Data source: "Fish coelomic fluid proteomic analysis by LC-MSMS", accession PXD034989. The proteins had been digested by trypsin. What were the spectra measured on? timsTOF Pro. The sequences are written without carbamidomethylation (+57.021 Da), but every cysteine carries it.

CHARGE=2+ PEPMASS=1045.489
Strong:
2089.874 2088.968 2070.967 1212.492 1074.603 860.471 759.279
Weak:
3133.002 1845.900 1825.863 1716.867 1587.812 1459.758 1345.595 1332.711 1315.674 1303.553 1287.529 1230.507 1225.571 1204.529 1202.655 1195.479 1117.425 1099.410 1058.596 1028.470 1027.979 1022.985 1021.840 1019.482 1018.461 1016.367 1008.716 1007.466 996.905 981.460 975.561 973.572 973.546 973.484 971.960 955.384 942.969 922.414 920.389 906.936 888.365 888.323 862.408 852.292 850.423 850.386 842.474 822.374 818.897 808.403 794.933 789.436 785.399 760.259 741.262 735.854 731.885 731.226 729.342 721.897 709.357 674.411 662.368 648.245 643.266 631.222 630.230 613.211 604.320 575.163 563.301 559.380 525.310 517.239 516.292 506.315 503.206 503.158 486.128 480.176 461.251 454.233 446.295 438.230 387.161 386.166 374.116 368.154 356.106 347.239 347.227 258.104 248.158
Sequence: [+42.0106]-SDEEQQEQTIADDLVVTK - secure
Mods: acetylation on the N-terminus
Elemental formula: C86H140N22O38
Calculated monoisotopic mass: 2088.9699 Da
Intensity explained: 51%
Cleavages seen: 15 of 17
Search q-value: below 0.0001
Annotation: {"y2": 248.158, "y3": 347.227, "y4": 446.295, "y5": 559.380, "y6": 674.411, "y7": 789.436, "y8": 860.471, "y9": 973.546, "y10": 1074.603, "y11": 1202.655, "y13": 1459.758, "y14": 1587.812, "y15": 1716.867, "y16": 1845.900, "b3": 374.116, "b4": 503.158, "b5": 631.222, "b6": 759.279, "b7": 888.323, "b8": 1016.367, "b9": 1117.425, "b10": 1230.507, "y8-H2O": 842.474, "y14-H2O^2+": 785.399, "y15-NH3^2+": 850.423, "y17-H2O^2+": 971.960, "b3-H2O": 356.106, "b5-H2O": 613.211, "b6-H2O": 741.262, "b9-H2O": 1099.410, "b10-H2O": 1212.492, "int(EQQ-H2O)": 368.154, "int(EQQ)": 386.166}